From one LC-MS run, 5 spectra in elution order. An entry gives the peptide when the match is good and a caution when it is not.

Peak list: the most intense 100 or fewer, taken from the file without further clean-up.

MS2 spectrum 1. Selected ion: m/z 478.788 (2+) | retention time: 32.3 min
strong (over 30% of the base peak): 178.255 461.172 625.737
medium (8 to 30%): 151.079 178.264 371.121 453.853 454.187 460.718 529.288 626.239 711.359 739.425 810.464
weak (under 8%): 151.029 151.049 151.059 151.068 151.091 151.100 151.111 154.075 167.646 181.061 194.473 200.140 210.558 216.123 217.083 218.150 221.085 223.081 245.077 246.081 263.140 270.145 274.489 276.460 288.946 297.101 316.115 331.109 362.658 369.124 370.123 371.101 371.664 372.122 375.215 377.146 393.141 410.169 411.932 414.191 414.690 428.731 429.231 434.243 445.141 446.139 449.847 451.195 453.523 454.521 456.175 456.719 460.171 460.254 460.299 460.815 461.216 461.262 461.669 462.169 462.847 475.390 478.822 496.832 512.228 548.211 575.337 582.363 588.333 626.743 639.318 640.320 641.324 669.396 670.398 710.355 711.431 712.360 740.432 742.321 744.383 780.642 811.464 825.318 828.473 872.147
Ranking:
1. RAFPGPLAK	doubtful
Assignments:
200.140	y2-H2O
218.150	y2
375.215	b3
529.288	b5
582.363	y6
711.431	a7
739.425	b7
740.432	b7 isotope
810.464	b8
811.464	b8 isotope

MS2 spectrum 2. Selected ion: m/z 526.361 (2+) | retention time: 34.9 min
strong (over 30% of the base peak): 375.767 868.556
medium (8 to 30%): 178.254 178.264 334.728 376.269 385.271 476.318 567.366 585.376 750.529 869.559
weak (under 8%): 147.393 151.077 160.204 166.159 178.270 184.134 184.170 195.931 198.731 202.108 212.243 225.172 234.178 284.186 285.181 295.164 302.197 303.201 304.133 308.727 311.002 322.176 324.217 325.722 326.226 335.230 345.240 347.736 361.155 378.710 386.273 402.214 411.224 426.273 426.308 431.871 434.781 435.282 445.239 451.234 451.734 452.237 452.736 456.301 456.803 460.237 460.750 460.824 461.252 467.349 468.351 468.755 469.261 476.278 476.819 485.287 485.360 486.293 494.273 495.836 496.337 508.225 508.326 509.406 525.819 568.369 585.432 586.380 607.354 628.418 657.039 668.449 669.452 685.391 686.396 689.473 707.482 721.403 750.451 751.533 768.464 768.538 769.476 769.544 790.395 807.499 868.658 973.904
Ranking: no confident match

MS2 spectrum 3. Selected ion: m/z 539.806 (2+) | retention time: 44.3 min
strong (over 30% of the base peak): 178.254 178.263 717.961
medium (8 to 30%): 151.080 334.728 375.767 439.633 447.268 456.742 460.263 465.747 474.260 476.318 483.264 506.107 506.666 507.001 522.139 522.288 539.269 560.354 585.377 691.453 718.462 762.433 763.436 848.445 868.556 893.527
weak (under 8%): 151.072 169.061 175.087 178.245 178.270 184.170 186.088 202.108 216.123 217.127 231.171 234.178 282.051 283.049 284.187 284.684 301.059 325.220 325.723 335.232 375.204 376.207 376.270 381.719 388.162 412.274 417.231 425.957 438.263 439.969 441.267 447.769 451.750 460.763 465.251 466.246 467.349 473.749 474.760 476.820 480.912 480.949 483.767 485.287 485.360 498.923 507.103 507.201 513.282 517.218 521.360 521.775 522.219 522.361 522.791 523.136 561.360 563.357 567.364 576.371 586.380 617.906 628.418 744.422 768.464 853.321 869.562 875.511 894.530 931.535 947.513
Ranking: no peptide assigned

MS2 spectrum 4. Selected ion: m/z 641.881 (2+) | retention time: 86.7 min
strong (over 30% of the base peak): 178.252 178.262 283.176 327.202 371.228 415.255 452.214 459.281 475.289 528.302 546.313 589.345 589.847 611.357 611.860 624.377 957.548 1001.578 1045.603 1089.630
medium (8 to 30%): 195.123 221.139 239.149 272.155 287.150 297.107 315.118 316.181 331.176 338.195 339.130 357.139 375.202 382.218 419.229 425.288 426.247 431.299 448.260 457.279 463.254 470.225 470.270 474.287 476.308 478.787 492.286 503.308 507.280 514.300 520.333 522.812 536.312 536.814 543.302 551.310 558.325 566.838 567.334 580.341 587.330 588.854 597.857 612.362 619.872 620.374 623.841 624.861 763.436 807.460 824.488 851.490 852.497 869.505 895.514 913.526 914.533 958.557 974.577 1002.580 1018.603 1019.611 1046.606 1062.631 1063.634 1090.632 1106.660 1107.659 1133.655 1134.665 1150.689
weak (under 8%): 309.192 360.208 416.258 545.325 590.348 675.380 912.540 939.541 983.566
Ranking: not identified

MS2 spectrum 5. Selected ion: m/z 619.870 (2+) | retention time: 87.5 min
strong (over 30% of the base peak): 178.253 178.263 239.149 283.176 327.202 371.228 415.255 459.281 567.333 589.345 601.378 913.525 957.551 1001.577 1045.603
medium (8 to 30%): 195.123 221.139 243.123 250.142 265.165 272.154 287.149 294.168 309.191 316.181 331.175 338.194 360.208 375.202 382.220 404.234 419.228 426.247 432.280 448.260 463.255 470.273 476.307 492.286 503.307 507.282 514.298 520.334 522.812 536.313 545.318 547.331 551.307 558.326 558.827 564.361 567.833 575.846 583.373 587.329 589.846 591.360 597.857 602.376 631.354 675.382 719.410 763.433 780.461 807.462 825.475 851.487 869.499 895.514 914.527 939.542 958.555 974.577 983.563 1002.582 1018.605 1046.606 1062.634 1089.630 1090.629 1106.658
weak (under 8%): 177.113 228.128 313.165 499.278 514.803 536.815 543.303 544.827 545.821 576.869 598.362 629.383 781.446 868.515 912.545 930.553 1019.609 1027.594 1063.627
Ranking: no reliable match

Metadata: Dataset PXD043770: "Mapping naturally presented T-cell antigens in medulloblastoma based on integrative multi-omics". Material from Homo sapiens was analysed. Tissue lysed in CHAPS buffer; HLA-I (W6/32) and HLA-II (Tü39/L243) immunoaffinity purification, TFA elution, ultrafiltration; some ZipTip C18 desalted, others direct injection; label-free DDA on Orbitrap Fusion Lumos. Experimental condition: material: brain tumor tissue; clinical group: medulloblastoma; extract: HLA class I immunoprecipitation (W6/32). No protease step here; the peptides were measured undigested. MS/MS on Orbitrap Fusion Lumos, fragmentation by CID.